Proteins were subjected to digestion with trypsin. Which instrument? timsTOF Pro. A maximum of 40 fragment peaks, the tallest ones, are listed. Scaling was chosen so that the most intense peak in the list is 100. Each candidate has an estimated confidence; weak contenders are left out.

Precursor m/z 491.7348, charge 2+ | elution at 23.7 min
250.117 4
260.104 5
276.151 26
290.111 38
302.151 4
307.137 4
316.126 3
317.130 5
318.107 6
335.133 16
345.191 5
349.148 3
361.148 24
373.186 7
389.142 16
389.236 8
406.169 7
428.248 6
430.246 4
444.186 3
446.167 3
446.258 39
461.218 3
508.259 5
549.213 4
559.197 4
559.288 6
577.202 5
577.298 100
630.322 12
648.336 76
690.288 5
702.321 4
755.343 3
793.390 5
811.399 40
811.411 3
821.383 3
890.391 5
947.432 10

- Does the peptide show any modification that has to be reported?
  The answer is no.

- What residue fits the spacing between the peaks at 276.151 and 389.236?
  The gap is 113.085, which matches leucine or isoleucine (L/I), residue mass 113.084.

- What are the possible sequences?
  GNYAMGLKE (secure, 99%)

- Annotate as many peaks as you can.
  - 260.104: internal AMG
- 276.151: y2
- 302.151: internal MGL
- 307.137: a3
- 318.107: b3-NH3
- 335.133: b3
- 349.148: internal NYA
- 373.186: internal AMGL
- 389.142: b4-NH3
- 389.236: y3
- 406.169: b4
- 428.248: y4-H2O
- 430.246: internal MGLK
- 446.258: y4
- 559.288: y5-H2O
- 577.202: b6-NH3
- 577.298: y5
- 630.322: y6-H2O
- 648.336: y6
- 690.288: b7-NH3
- 793.390: y7-H2O
- 811.399: y7

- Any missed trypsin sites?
  n = 1; after K8.